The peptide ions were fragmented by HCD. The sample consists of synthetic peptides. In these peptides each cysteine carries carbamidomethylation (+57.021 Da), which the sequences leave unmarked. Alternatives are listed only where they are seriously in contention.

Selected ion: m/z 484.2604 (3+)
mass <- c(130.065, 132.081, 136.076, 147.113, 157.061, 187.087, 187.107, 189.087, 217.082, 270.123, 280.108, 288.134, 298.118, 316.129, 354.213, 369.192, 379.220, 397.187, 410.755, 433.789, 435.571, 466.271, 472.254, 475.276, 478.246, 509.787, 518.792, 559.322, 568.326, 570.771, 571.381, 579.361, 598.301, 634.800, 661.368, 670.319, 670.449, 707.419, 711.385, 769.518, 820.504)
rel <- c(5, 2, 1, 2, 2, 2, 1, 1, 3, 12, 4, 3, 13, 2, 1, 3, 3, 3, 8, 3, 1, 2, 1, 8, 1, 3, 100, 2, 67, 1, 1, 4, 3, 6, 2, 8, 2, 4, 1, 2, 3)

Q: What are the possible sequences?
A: EWVSELQYRIK 99%

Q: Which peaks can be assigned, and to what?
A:
147.113  y1
579.361  y4
707.419  y5
354.213  y5++
820.504  y6
410.755  y6++
475.276  y7++
518.792  y8++
568.326  y9++
379.220  y9+++
661.368  y10++
316.129  b2
466.271  y7-H2O++
509.787  y8-H2O++
559.322  y9-H2O++
298.118  b2-H2O
397.187  b3-H2O
288.134  a2
187.107  int(VS)
189.087  int(SE-CO)
217.082  int(SE)
136.076  immonium Y